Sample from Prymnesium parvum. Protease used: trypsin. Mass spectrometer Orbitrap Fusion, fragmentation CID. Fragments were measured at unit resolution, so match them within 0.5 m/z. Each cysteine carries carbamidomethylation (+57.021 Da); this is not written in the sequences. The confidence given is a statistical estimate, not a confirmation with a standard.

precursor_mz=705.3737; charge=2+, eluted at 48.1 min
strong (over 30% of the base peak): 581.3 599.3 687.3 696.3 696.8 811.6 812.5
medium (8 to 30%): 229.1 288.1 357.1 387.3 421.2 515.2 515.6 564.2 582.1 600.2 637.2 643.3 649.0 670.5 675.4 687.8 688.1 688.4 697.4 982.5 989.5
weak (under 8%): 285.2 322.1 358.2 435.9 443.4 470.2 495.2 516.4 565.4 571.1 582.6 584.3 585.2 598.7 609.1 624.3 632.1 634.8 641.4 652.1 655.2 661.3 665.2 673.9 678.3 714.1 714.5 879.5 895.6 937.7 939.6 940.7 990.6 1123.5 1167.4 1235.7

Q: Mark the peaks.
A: y2 = 288.1, b3 = 357.1, y3 = 387.3, y4 = 515.2, b5-H2O = 581.3, b5 = 599.3, b5 M+1 = 600.2, y5 = 643.3, b6-H2O = 678.3, parent-H2O²⁺ = 696.8, y6 = 714.5, y7 = 811.6, y7 M+1 = 812.5, b8 = 895.6, y8 = 939.6, b11 = 1235.7

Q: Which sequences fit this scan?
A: EINNQPAQQVLR
Est. probability: 0.99